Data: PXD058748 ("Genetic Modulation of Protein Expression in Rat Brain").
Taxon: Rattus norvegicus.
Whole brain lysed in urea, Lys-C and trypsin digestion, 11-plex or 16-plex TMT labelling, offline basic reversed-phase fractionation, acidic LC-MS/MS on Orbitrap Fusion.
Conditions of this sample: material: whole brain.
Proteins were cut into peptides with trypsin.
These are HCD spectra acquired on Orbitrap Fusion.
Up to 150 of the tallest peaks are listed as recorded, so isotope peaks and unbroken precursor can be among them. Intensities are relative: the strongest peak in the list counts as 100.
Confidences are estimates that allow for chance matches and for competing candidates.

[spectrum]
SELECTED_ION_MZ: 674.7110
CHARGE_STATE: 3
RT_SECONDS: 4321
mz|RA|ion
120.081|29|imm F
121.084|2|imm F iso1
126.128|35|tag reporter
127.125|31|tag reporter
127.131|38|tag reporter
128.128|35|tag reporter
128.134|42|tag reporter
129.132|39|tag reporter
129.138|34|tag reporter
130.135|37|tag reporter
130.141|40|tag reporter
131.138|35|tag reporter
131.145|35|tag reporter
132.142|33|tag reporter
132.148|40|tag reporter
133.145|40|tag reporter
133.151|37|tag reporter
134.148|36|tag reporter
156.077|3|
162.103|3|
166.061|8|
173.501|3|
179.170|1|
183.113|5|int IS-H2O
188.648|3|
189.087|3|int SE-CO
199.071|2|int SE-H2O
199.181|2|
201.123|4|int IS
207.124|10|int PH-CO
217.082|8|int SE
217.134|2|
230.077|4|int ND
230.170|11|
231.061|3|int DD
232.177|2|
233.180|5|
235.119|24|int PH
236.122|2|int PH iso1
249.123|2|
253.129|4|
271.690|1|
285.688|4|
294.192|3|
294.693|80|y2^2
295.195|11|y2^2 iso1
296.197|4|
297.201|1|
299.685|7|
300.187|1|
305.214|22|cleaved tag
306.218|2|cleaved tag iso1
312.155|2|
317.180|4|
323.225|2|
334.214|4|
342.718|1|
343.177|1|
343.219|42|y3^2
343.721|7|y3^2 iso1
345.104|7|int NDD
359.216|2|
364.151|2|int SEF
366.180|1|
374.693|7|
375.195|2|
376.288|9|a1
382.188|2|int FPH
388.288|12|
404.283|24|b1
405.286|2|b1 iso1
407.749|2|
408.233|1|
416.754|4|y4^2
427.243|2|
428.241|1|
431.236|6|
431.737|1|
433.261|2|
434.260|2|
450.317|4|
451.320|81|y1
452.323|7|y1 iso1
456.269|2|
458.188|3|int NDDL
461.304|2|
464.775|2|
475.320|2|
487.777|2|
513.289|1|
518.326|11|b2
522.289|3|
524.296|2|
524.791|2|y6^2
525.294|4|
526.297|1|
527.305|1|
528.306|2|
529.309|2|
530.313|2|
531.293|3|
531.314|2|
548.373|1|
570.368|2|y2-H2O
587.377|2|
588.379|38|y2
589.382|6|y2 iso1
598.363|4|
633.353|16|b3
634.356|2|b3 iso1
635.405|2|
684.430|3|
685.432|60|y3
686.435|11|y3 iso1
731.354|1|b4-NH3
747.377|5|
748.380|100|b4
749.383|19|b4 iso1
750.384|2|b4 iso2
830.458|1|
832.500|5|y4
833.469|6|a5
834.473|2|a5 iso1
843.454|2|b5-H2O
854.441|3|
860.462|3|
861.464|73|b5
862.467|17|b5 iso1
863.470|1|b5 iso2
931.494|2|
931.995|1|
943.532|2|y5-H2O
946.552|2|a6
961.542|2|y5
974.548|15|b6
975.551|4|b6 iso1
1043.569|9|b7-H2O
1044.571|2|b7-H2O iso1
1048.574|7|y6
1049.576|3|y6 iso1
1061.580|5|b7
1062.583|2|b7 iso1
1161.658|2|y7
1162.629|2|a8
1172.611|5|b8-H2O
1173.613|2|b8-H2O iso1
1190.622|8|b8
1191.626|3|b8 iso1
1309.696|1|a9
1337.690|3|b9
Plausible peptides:
1. [TMTpro]-VNDDLISEFPHK[TMTpro] | very strong
Modifications: a TMTpro tag on the N-terminus and a TMTpro tag on K12; Chemical formula: C79[13C]14H146N18[15N]4O27; Monoisotopic mass: 2021.1079 Da; Precursor mass error: +1.6 ppm; Matched intensity: 88%; Bond coverage: 11 of 11; Protein: Disks large homolog 3 (Dlg3, Q62936); Residues: 672-683; Organism: Rattus norvegicus; Order taken from the database: none